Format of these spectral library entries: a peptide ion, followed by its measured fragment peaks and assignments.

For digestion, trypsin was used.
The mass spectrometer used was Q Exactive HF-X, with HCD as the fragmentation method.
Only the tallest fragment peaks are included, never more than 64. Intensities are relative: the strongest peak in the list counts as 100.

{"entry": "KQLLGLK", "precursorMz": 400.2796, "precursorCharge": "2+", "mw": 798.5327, "peakList": {"101.07": [5, "imm Q"], "102.06": 17, "120.08": 11, "129.10": [100, "y1-H2O"], "130.07": 8, "130.09": [51, "y1-NH3"], "143.12": 5, "147.11": [73, "y1"], "157.08": 9, "158.06": 15, "175.09": 76, "175.12": 9, "187.15": 22, "197.13": 15, "215.14": 14, "230.08": 9, "231.12": 14, "240.14": [12, "b2-NH3"], "258.15": 5, "259.11": 5, "260.20": [8, "y2"], "274.19": 4, "277.14": 26, "304.15": 9, "317.22": [24, "y3"], "322.16": 31, "322.19": 7, "323.16": 33, "332.14": 7, "333.18": 23, "350.15": 6, "351.16": 8, "359.24": 8, "381.67": 6, "390.68": 69, "391.77": [27, "precursor-NH3 2+"], "412.20": 8, "428.26": 5, "430.20": 4, "430.31": [9, "y4"], "431.19": 5, "446.27": 5, "447.17": 7, "448.22": 25, "449.22": 26, "450.22": 5, "472.33": 9, "505.20": 8, "520.26": 7, "523.33": [4, "b5-NH3"], "540.36": [5, "b5"], "543.39": [18, "y5"], "571.40": 5, "583.33": 4, "584.25": 7, "595.28": 11, "596.28": 31, "606.25": 5, "634.24": 13, "652.25": 4, "653.44": [10, "b6"], "654.43": [14, "y6-NH3"], "671.45": [23, "y6"], "700.41": 6}}
Match probability: 98%

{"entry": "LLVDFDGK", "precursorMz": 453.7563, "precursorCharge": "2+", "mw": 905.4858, "peakList": {"104.05": 4, "110.07": 4, "120.08": [16, "imm F"], "129.10": [10, "y1-H2O"], "130.09": [15, "y1-NH3"], "136.08": 4, "141.10": 3, "147.11": [8, "y1"], "157.10": 5, "157.14": 3, "173.10": 2, "175.11": 15, "185.09": 7, "185.13": 3, "185.17": [8, "internal LV-CO"], "186.13": [4, "y2-H2O"], "187.11": [3, "y2-NH3"], "187.15": 3, "199.18": [100, "a2"], "203.10": 9, "204.14": [32, "y2"], "207.12": 3, "213.16": [4, "internal LV"], "215.11": [7, "internal VD"], "215.14": 4, "217.14": 3, "227.18": [38, "b2"], "234.15": 6, "235.11": [9, "internal DF-CO"], "242.15": 3, "263.11": [5, "internal DF"], "298.18": 4, "300.94": 13, "319.17": [14, "y3"], "328.19": [2, "internal LVD"], "347.23": 2, "355.24": 2, "357.22": 6, "378.14": [2, "internal DFD"], "387.20": 10, "400.22": 2, "409.23": 7, "417.19": 4, "417.24": 2, "418.27": 4, "422.26": 2, "422.76": 2, "435.16": [2, "internal DFDG"], "435.22": 3, "436.23": 2, "448.23": [3, "y4-H2O"], "466.24": [25, "y4"], "477.20": [3, "internal VDFD"], "489.31": 5, "581.26": [32, "y5"], "590.36": 15, "645.36": 5, "662.33": [4, "y6-H2O"], "679.36": 2, "680.33": [83, "y6"], "703.44": 15, "705.44": 2, "793.42": [23, "y7"], "804.50": 3}}
Match probability: 99%